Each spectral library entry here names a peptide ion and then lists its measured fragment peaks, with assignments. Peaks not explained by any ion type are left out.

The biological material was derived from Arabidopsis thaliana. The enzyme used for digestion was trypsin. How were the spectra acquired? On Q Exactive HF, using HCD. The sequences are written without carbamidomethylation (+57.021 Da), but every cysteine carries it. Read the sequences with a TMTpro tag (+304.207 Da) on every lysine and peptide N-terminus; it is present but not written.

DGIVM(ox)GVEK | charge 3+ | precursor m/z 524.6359
102.056=22% Imm-E
104.053=17% Imm-M
305.214=36% tag ion
420.242=11% b1
451.320=100% y1
477.264=41% b2
562.353=62% a3
580.362=58% y2
590.347=96% b3
689.416=53% b4
736.454=16% y4
Confidence: 99%

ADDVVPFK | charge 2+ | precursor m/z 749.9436
120.081=8% Imm-F
305.214=38% tag ion
348.257=6% a1
376.252=16% b1
451.320=46% y1
491.279=15% b2
598.390=7% y2
606.306=73% b3
677.378=8% a4
695.441=100% y3
705.374=55% b4
776.446=9% a5
794.510=10% y4
804.442=47% b5
Confidence: 99%